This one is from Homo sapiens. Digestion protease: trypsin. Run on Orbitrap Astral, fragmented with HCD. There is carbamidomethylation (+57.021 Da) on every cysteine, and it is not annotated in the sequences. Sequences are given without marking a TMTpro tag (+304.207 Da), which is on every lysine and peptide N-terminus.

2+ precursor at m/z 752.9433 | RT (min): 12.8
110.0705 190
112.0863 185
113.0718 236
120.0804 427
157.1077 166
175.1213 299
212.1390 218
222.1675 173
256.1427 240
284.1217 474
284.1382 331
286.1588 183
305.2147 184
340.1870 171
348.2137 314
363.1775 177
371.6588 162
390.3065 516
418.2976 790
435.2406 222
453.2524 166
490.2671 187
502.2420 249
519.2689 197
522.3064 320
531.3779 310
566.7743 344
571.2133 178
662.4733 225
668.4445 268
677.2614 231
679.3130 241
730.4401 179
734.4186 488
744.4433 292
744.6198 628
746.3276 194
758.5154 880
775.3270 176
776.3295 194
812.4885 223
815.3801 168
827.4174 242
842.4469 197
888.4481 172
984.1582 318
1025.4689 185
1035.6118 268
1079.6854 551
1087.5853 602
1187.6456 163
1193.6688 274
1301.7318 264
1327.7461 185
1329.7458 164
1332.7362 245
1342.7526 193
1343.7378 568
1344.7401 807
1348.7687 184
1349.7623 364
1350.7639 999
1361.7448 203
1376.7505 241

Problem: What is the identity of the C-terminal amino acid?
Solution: That is arginine (R).

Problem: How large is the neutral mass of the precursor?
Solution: 1503.872 Da, i.e. (m/z − 1.00728) × 2.

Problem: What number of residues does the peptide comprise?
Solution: 10 residues.

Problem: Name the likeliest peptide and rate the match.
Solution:
- IINIVEVMNR	near certain, 98%

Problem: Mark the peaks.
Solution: {"175.12": "y1", "519.27": "y4", "1087.59": "y9", "418.30": "b1", "531.38": "b2", "758.52": "b4", "157.11": "y1-H2O", "502.24": "y4-NH3", "842.45": "y7-H2O", "390.31": "a1", "744.44": "precursor-NH3 2+", "112.09": "immonium R-NH3", "305.21": "whole tag"}

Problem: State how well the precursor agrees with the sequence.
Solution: The theoretical value, m/z 752.9457, yields a relative error of -3.1 ppm.

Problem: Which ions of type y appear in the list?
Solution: y1, y4 and y9.

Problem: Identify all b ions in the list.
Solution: b1, b2 and b4.

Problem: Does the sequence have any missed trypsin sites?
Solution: Count: 0.